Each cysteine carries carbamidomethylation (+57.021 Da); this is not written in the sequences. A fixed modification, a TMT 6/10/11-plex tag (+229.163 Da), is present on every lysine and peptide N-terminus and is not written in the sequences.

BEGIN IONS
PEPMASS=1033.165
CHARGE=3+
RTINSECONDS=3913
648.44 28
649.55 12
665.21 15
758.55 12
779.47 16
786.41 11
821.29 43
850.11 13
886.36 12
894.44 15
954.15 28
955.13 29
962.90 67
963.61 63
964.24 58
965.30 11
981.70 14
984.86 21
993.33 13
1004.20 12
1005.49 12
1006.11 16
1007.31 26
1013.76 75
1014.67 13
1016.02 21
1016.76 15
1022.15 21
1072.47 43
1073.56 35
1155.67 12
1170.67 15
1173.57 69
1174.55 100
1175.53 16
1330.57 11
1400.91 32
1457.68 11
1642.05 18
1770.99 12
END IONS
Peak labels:
y4: 648.44
y4+i: 649.55
y9²⁺: 665.21
b5: 758.55
y5: 779.47
b12²⁺: 821.29
y12²⁺: 850.11
b6: 886.36
y6: 894.44
y14-H2O²⁺: 954.15
y14²⁺: 962.90
y7-NH3: 1005.49
y15²⁺: 1013.76
b7: 1072.47
b7+i: 1073.56
b8-H2O: 1155.67
y17²⁺: 1170.67
b8: 1173.57
y10: 1457.68
Proposed peptide: SVNLDQWTPEQIQCM[Oxidation]QDMGNTK
P(correct): 99%
Theoretical neutral mass: 3096.4720 Da; Explained intensity: 50%; Bonds covered: 10 of 21; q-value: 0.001; Protein match: Stromal membrane-associated protein 1 (Smap1, Q91VZ6); Protein positions: 72-93; Organism: Mus musculus; Neutral mass: 3096.473 Da; Residues the ladder does not order: S1-D5, P9-E10, Q11-I12, C14-Q16, G19-K22

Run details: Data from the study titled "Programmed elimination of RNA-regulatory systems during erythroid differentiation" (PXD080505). Species listed for the study: Homo sapiens and Mus musculus. The sample: material: sorted blood reticulocytes; method: TMT multiplexed, SPS-MS3 with FAIMS; fraction: BPRP fraction 05. The proteins underwent trypsin digestion. Fragmentation used: CID. MS2 resolution: low (0.5 m/z tolerance).